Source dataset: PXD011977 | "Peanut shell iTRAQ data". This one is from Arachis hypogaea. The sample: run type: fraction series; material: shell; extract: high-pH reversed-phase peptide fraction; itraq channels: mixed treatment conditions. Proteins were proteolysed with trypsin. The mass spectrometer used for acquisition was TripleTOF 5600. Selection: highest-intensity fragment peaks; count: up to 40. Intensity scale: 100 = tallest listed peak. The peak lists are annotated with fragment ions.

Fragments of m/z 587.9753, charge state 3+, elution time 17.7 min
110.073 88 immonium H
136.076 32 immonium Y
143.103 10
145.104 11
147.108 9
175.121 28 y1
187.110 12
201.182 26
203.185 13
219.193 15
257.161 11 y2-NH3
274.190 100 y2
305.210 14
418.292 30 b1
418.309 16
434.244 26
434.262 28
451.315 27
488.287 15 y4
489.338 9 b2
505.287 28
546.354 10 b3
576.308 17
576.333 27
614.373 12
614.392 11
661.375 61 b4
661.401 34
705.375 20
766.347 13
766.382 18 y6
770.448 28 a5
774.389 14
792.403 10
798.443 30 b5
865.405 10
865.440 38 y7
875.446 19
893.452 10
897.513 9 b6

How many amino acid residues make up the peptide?
The peptide has 13 residues.

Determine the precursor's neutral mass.
The expression (m/z − 1.00728) × 3 evaluates to 1760.904 Da.

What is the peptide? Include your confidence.
(itraq8)-LAGDHVVYDVDVR
Reliability: near certain, 99%
Not ruled out: n/a

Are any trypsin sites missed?
None were missed.

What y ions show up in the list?
y1, y2, y4, y6 and y7.

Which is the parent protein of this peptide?
Enhancer of mRNA-decapping protein 4 WD40 repeat region domain-containing protein (Ahy_B01g051986, A0A445ANH3), residues 186 to 198.

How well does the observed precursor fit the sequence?
The deviation from the calculated m/z of 587.9861 is -18.3 ppm.